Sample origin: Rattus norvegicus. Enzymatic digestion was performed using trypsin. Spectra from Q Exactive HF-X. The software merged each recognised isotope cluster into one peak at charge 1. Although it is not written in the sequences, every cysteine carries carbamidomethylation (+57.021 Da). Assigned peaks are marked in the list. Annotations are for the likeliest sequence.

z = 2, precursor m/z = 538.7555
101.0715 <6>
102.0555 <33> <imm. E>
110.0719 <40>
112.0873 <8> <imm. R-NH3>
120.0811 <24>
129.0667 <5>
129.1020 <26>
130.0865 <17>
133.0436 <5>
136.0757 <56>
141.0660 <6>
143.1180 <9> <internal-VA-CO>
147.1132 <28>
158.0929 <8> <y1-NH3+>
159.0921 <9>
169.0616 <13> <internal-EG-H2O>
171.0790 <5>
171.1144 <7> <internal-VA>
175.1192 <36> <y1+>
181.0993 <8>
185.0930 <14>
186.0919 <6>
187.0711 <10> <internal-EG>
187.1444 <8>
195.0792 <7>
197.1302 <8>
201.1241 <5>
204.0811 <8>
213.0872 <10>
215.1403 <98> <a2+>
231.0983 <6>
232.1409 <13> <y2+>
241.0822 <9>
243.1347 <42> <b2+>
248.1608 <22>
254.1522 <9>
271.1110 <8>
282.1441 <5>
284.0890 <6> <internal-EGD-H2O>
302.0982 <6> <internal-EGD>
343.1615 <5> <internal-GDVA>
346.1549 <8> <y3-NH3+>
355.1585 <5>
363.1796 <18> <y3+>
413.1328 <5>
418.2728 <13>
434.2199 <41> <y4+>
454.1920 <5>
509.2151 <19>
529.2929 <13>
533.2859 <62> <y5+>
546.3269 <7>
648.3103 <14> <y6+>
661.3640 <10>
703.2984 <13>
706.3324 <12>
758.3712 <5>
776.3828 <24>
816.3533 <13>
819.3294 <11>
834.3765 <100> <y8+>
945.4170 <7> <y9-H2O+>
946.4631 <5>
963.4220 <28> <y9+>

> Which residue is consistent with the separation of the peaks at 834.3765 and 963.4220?
Observed 129.0455, residue mass 129.0426, matched to glutamate (E).

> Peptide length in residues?
A total of 10 residues.

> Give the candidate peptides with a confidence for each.
LEEGDVAMGR, probability 99%

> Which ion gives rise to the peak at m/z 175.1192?
mz=175.1192; ion=y1+; description=the last residue (R), charge 1+